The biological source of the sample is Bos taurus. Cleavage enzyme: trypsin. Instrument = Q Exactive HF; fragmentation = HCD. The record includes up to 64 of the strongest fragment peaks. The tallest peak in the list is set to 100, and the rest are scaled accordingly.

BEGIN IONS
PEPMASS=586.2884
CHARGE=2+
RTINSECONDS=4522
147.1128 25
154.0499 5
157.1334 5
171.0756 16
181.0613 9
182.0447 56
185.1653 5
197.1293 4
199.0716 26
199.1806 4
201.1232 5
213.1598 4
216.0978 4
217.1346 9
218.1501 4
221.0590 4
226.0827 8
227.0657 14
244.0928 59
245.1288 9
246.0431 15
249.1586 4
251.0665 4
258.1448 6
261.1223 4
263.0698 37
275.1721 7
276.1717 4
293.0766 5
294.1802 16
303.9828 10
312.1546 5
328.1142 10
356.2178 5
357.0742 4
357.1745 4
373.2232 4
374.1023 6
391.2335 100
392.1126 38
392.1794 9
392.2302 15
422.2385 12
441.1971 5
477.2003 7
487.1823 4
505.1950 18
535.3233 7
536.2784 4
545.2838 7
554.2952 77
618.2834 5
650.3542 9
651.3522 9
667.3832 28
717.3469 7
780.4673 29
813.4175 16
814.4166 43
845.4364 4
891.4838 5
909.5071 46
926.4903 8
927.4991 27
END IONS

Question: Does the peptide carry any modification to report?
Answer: Yes. On the peptide: oxidation on M2.

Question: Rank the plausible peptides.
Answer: DM(+15.99)ELIYPFK
Confidence: near certain, 99%
Also possible: none

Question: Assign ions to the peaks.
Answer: 147.11 -> y1, 199.07 -> b2-CH4SO, 217.13 -> int PF-CO, 245.13 -> int PF, 261.12 -> int YP, 263.07 -> b2, 276.17 -> y2-H2O, 294.18 -> y2, 328.11 -> b3-CH4SO, 356.22 -> int ELI, 373.22 -> y3-H2O, 374.10 -> b3-H2O, 391.23 -> y3, 392.11 -> b3, 441.20 -> b4-CH4SO, 477.20 -> a4, 487.18 -> b4-H2O, 505.20 -> b4, 554.30 -> y4, 618.28 -> b5, 650.35 -> y5-NH3, 667.38 -> y5, 717.35 -> b6-CH4SO, 780.47 -> y6, 909.51 -> y7
Probable second peptide in the scan: DQIYDIFQK, 2+, precursor 585.30. Ions: 244.09 -> b2, 275.17 -> y2, 357.17 -> b3, 422.24 -> y3, 535.32 -> y4, 813.42 -> y6